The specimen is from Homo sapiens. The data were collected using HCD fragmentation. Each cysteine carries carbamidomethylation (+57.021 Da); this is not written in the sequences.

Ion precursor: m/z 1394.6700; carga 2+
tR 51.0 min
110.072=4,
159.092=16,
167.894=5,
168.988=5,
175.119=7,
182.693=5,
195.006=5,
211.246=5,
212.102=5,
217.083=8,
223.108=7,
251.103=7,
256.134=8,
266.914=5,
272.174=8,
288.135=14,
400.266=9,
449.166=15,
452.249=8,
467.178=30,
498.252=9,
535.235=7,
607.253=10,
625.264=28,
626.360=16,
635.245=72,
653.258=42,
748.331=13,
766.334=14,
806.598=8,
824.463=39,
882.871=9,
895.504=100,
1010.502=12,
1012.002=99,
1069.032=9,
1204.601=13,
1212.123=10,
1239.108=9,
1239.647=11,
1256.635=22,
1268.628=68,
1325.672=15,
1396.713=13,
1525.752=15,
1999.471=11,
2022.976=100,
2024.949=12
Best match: SYDTWIPASEIEASVEDAPTPEKPR 0.99
Modified residues: none
Molecular formula: C123H186N30O44
Error: +0.5 ppm
Matched intensity: 73%
Organism: Homo sapiens
Annotated peaks:
159.092	imm W
175.119	y1+
217.083	int(DT)
223.108	a2+
251.103	b2+
272.174	y2+
288.135	int(TW)
400.266	y3+
449.166	b4-H2O+
452.249	int(PEKP)
467.178	b4+
625.264	a5+
626.360	y5+
635.245	b5-H2O+
653.258	b5+
748.331	b6-H2O+
766.334	b6+
824.463	y7+
895.504	y8+
1012.002	y19++
1212.123	y22++
1325.672	y12+
1396.713	y13+
1525.752	y14+
2022.976	y19+